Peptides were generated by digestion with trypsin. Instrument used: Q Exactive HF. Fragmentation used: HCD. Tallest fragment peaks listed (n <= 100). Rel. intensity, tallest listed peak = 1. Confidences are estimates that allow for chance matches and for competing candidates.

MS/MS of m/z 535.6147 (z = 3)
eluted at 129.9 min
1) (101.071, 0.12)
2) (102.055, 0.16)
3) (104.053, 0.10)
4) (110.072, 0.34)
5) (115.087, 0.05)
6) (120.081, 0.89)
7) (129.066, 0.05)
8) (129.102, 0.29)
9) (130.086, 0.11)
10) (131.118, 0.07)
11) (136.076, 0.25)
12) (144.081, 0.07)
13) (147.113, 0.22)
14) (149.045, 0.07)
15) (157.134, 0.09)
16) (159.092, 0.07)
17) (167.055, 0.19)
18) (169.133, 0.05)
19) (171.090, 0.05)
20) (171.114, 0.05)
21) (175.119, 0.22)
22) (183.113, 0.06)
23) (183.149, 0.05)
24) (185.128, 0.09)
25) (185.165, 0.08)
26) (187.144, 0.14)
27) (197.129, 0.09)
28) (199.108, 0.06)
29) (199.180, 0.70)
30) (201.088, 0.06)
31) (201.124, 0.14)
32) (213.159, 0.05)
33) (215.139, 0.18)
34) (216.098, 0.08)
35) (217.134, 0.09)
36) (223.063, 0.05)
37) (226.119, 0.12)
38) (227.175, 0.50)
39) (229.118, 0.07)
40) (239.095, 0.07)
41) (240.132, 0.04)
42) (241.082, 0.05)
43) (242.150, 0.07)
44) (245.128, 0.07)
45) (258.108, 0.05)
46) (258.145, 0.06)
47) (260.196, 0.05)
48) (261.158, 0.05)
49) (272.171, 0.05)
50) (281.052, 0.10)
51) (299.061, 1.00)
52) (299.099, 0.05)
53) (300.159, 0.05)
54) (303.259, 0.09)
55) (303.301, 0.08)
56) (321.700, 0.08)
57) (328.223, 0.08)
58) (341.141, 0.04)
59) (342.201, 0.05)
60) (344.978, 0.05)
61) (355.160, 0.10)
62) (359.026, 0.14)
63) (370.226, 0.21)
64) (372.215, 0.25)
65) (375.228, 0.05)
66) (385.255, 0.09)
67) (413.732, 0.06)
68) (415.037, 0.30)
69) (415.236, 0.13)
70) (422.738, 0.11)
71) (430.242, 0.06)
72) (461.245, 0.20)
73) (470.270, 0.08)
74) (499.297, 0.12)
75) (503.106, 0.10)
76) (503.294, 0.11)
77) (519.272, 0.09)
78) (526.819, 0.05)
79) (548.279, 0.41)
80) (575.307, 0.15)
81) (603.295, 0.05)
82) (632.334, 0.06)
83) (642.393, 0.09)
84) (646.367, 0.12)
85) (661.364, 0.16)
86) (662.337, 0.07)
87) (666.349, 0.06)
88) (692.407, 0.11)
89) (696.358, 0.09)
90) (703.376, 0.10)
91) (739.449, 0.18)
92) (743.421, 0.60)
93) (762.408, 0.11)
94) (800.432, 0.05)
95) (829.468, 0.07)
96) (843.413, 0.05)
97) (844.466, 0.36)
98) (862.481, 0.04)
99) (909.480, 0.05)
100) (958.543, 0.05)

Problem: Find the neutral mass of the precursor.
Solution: 1603.822 Da, found by subtracting 1.00728 from the m/z and multiplying the difference by 3.

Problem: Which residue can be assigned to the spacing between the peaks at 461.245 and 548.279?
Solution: Delta = 87.034; match: serine (S) (residue mass 87.032).

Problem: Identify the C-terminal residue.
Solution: Arginine [R].

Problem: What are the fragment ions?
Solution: 175.12 [y1], 461.25 [y4], 548.28 [y5], 661.36 [y6], 762.41 [y7], 909.48 [y8], 227.18 [b2], 342.20 [b3], 696.36 [b6], 199.18 [a2], 258.15 [LSG internal], 355.16 [PQE internal], 101.07 [imm(Q)], 102.06 [imm(E)], 120.08 [imm(F)]

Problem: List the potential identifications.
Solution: LLDPQEFTLSGTQR [confident]

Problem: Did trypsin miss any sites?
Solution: None present.